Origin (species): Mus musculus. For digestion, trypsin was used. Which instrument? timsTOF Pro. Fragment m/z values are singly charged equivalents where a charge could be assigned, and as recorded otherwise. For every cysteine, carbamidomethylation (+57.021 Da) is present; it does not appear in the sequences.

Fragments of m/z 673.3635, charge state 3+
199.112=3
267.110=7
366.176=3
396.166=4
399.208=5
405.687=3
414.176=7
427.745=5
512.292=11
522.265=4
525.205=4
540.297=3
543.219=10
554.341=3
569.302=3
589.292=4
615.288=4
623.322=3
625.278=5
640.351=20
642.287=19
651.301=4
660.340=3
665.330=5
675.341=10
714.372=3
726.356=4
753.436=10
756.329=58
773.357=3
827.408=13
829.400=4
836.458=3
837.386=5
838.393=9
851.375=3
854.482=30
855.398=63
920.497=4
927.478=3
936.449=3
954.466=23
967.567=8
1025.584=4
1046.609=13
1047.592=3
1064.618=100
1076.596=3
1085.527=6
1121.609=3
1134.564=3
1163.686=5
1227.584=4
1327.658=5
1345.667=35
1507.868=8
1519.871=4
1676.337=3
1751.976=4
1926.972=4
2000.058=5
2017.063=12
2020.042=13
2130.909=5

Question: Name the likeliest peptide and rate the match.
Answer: EHFEVNVVPLTIQLSHR [99%]

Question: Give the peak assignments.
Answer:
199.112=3 unassigned
267.110=7 b_2
366.176=3 unassigned
396.166=4 b_3-H2O
399.208=5 y_3
405.687=3 unassigned
414.176=7 b_3
427.745=5 y_7++
512.292=11 y_4
522.265=4 unassigned
525.205=4 b_4-H2O
540.297=3 unassigned
543.219=10 b_4
554.341=3 unassigned
569.302=3 unassigned
589.292=4 unassigned
615.288=4 unassigned
623.322=3 y_5-NH3
625.278=5 unassigned
640.351=20 y_5
642.287=19 b_5
651.301=4 unassigned
660.340=3 unassigned
665.330=5 unassigned
675.341=10 unassigned
714.372=3 unassigned
726.356=4 unassigned
753.436=10 y_6
756.329=58 b_6
773.357=3 unassigned
827.408=13 a_7
829.400=4 unassigned
836.458=3 unassigned
837.386=5 b_7-H2O
838.393=9 unassigned
851.375=3 unassigned
854.482=30 y_7
855.398=63 b_7
920.497=4 unassigned
927.478=3 unassigned
936.449=3 b_8-H2O
954.466=23 b_8
967.567=8 y_8
1025.584=4 unassigned
1046.609=13 y_9-H2O
1047.592=3 y_9-NH3
1064.618=100 y_9
1076.596=3 unassigned
1085.527=6 unassigned
1121.609=3 unassigned
1134.564=3 unassigned
1163.686=5 y_10
1227.584=4 unassigned
1327.658=5 unassigned
1345.667=35 unassigned
1507.868=8 unassigned
1519.871=4 unassigned
1676.337=3 unassigned
1751.976=4 y_15
1926.972=4 unassigned
2000.058=5 unassigned
2017.063=12 unassigned
2020.042=13 unassigned
2130.909=5 unassigned

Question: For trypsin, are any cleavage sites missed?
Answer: No missed sites.

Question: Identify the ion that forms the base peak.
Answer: You are looking at y_9 at m/z 1064.618, which corresponds to the last 9 residues (PLTIQLSHR), charge 1+.

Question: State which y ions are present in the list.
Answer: y3, y4, y5, y6, y7, y8, y9, y10 and y15.